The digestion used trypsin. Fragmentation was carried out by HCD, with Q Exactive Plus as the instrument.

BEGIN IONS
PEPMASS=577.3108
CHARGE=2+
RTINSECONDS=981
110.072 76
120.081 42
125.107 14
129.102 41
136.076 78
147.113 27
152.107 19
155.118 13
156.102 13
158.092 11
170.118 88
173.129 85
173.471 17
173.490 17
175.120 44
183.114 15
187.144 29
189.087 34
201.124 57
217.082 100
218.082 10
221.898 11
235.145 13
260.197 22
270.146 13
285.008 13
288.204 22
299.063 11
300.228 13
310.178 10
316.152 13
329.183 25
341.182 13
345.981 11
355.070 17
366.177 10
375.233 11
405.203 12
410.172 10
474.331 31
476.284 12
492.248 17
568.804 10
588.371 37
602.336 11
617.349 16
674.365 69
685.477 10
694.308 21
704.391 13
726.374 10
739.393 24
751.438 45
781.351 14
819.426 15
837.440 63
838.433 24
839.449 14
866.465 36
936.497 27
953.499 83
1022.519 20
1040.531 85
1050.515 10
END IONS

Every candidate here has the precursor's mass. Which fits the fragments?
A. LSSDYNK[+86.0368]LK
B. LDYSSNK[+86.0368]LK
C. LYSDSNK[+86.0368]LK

A. Match counts for b and y ions: 9 for A, 5 for B and 5 for C.

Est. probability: 0.90
Marked peaks: y1-H2O = 129.102 | Y immonium = 136.076 | y1 = 147.113 | a2 = 173.129 | b2-H2O = 183.114 | b2 = 201.124 | y2 = 260.197 | b3-H2O = 270.146 | y3 = 474.331 | int YNK[+86.0368] = 492.248 | precursor-NH3(2+) = 568.804 | y4 = 588.371 | y5 = 751.438 | y6 = 866.465 | y7 = 953.499 | y8-H2O = 1022.519 | y8 = 1040.531